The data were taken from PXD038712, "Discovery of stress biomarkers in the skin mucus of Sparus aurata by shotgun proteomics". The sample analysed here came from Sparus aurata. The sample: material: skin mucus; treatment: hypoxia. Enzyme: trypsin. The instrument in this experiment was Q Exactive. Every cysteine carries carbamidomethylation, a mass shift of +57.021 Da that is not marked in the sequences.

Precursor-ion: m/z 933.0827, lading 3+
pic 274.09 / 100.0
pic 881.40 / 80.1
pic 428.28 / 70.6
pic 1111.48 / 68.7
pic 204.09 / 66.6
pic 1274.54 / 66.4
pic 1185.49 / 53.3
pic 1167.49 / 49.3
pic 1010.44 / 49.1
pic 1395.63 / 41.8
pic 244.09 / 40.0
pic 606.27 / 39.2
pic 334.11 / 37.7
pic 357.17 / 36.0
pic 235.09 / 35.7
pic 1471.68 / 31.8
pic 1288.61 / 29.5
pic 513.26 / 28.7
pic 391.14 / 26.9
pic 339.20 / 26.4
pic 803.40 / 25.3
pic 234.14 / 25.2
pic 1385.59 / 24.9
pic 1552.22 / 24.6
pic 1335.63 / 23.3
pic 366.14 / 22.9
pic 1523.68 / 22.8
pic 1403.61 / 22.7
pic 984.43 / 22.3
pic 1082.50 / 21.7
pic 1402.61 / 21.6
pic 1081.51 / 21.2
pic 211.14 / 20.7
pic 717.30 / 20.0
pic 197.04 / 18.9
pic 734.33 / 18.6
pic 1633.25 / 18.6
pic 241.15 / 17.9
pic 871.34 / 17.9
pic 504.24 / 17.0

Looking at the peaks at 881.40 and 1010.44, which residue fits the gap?
The distance between the peaks is 129.04, which fits the residue mass of glutamate (E), 129.04.

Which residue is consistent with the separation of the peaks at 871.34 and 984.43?
Observed difference: 113.09. Matching residue: leucine or isoleucine (L/I). Residue mass: 113.08.

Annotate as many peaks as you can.
234.14 y2 +SK; 606.27 y5 +NEE; 734.33 y6 +Q; 881.40 y7 +F; 1010.44 y8 +E; 1111.48 y9 +T; 1274.54 y10 +Y; 1402.61 y11 +Q; 391.14 b3 +MMQ; 871.34 b7; 984.43 b8 +L; 1185.49 b11 +GGS; 1395.63 b13 +PI; 1523.68 b14 +Q; 717.30 y6-NH3; 1385.59 y11-NH3; 1167.49 b11-H2O; 235.09 a2; 211.14 PI internal; 244.09 NE internal; 339.20 PIQ internal; 357.17 QLD internal; 1403.61 y11+i

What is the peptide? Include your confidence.
MMQLDDHLGGSPIQYTEFQNEESK (prob. 0.99)